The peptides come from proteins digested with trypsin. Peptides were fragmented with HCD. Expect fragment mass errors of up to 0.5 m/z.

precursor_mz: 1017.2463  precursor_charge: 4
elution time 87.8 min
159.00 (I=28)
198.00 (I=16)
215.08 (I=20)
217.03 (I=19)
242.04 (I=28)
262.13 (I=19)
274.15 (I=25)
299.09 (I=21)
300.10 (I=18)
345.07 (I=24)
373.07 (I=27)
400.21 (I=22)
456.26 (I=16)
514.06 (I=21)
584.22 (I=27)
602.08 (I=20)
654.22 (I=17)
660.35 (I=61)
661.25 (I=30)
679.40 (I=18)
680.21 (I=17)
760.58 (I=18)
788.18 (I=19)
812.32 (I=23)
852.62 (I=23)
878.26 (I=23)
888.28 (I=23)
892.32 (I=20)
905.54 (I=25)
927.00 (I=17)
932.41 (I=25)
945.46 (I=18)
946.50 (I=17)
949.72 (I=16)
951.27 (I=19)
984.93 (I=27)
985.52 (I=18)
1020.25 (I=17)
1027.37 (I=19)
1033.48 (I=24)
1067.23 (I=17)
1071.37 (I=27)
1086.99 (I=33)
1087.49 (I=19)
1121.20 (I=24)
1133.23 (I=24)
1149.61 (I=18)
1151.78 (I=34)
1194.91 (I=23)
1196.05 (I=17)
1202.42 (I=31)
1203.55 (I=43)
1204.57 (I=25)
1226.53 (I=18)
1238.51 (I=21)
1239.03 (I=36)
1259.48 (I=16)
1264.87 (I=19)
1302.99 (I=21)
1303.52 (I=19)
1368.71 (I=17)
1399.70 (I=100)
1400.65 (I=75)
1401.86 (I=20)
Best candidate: ALSQTTISWTPFQESSEYIISC(+57.02)HPVGIDEEPLQFR
How sure: 0.90
PTMs: carbamidomethylation on C22; Monoisotopic mass: 4064.9466 Da; Precursor mass error: +2.3 ppm; Intensity explained: 37%; Bonds covered: 9 of 34; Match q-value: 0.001; Neutral mass: 4064.956 Da
Interpreted peaks: immonium W 159.00; b4 400.21; b6-H2O 584.22; y5 660.35; y5 M+1 661.25; y8 1033.48; y18^2 1086.99; b20-H2O^2 1133.23; y19^2 1151.78; y10 1203.55; y10 M+1 1204.57; y21^2 1239.03; y22^2 1303.52; y12 1399.70; y12 M+1 1400.65